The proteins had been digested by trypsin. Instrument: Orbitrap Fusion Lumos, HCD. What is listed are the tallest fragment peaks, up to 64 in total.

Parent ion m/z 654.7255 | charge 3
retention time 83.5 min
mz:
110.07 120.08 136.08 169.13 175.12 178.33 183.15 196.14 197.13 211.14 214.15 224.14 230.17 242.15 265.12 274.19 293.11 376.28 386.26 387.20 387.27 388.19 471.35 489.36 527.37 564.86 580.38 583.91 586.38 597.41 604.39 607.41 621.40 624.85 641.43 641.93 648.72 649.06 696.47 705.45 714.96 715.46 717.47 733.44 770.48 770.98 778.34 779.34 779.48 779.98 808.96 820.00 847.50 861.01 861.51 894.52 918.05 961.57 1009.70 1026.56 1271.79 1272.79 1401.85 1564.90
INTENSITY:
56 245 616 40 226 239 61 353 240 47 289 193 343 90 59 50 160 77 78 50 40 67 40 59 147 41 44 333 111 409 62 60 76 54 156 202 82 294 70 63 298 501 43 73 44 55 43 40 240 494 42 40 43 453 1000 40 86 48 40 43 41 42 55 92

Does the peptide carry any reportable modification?
Yes. What should be reported: a TMT 6/10/11-plex tag on K8.

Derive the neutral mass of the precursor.
1961.155 Da, obtained as 3 × (m/z − 1.00728).

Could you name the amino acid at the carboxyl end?
Arginine (R)

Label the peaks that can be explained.
175.12 (y1), 274.19 (y2), 387.27 (y3), 597.41 (y5), 696.47 (y6), 527.37 (y7++), 583.91 (y8++), 641.43 (y9++), 714.96 (y10++), 779.48 (y11++), 861.01 (y12++), 242.15 (b2), 894.52 (b13++), 580.38 (y5-NH3), 770.48 (y11-H2O++), 770.98 (y11-NH3++), 224.14 (b2-H2O), 387.20 (b3-H2O), 388.19 (b3-NH3), 778.34 (b6-H2O), 624.85 (b8-H2O++), 214.15 (a2), 648.72 (precursor-H2O+++), 649.06 (precursor-NH3+++), 169.13 (internal-VP-CO), 183.15 (internal-PL-CO), 197.13 (internal-VP), 211.14 (internal-PL), 265.12 (internal-YE-CO), 293.11 (internal-YE), 471.35 (internal-IK[+229.1629]), 586.38 (internal-DIK[+229.1629]), 733.44 (internal-FDIK[+229.1629]), 120.08 (F immonium), 136.08 (Y immonium), 230.17 (intact tag), 641.93 (y9++ isotope), 715.46 (y10++ isotope)

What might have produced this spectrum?
QLYEFDIK[+229.1629]VPLLVR
Match probability: 99%

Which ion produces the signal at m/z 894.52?
m/z 894.52 corresponds to b13++, i.e. the first 13 residues (QLYEFDIKVPLLV), charge 2+.

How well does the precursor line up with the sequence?
Using the theoretical m/z of 654.7257, one obtains an error of -0.3 ppm.